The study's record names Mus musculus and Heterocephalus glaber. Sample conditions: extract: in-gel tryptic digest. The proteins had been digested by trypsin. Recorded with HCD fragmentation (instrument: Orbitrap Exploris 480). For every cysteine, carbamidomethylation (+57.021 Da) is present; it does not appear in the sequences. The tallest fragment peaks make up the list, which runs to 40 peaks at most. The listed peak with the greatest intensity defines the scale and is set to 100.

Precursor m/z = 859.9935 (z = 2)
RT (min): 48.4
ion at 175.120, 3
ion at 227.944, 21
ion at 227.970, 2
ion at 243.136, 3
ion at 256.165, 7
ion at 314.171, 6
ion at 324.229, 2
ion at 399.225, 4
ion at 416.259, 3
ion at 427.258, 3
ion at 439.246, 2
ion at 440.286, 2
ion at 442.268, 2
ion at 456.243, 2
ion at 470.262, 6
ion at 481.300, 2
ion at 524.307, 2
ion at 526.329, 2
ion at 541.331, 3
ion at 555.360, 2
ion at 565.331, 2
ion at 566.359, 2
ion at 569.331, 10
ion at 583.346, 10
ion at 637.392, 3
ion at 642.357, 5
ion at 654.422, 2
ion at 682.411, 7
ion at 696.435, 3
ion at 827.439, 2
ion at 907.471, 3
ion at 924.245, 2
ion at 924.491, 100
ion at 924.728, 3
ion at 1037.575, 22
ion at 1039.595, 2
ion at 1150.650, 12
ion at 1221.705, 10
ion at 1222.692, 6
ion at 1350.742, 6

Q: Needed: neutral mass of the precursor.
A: It is 1717.972 Da, since (m/z − 1.00728) × 2 gives that value.

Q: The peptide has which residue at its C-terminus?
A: It is arginine (R).

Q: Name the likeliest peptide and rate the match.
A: VGVLEALLPGQPEAVAR
Estimated confidence: 99%
Competing matches: none in contention

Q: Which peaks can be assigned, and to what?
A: y1 = 175.120; y4 = 416.259; y6 = 642.357; y8 = 827.439; y9 = 924.491; y10 = 1037.575; y11 = 1150.650; y12 = 1221.705; y13 = 1350.742; b3 = 256.165; b6 = 569.331; b7 = 682.411; y9-NH3 = 907.471; a6 = 541.331; a7 = 654.422; int LE = 243.136; int LEA = 314.171; int LLP = 324.229; int GVLE = 399.225; int LEAL = 427.258